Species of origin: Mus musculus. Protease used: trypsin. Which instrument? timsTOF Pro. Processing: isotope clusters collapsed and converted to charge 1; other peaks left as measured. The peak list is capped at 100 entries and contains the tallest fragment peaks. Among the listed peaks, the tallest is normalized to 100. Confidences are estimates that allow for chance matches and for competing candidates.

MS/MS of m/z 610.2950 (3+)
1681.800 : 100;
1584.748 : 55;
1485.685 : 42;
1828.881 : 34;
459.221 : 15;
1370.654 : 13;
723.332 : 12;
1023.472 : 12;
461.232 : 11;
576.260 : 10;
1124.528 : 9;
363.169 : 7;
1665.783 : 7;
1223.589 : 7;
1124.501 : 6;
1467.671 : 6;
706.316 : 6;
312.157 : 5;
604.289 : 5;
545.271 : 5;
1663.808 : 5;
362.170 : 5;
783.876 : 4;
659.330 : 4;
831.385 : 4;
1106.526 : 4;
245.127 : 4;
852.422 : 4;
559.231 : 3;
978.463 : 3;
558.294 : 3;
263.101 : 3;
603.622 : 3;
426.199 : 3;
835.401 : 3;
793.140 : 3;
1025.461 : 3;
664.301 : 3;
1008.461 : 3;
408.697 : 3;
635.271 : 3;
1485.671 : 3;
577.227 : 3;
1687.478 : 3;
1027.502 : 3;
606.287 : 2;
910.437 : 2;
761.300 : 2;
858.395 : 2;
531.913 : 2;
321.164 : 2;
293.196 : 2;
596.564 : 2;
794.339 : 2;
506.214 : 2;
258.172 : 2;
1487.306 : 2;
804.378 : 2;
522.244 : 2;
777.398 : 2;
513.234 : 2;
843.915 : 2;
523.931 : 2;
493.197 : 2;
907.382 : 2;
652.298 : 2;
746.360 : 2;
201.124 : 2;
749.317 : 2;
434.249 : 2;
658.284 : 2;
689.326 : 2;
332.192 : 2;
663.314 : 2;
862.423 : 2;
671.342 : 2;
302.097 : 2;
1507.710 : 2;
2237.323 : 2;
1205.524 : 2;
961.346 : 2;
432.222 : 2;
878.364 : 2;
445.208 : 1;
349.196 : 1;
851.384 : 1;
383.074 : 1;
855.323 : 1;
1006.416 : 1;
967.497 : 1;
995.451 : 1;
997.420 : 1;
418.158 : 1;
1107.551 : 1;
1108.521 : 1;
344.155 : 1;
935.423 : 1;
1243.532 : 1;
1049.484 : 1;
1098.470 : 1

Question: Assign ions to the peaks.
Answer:
  332.19 y3
  461.23 y4
  576.26 y5
  723.33 y6
  362.17 y6 2+
  1023.47 y9
  1124.53 y10
  1223.59 y11
  1370.65 y12
  1485.69 y13
  1584.75 y14
  1681.80 y15
  245.13 b2
  459.22 b4
  606.29 b5
  978.46 b9
  201.12 y2-NH3
  559.23 y5-NH3
  1106.53 y10-H2O
  1467.67 y13-H2O
  783.88 y14-H2O 2+
  1663.81 y15-H2O
  545.27 b10-NH3 2+
  604.29 p-H2O 3+
  1828.88 p
  263.10 DF internal
  312.16 PVD internal
  558.29 PVDFV internal

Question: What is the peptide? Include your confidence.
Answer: FPVDFVTGDKFDENAK 99%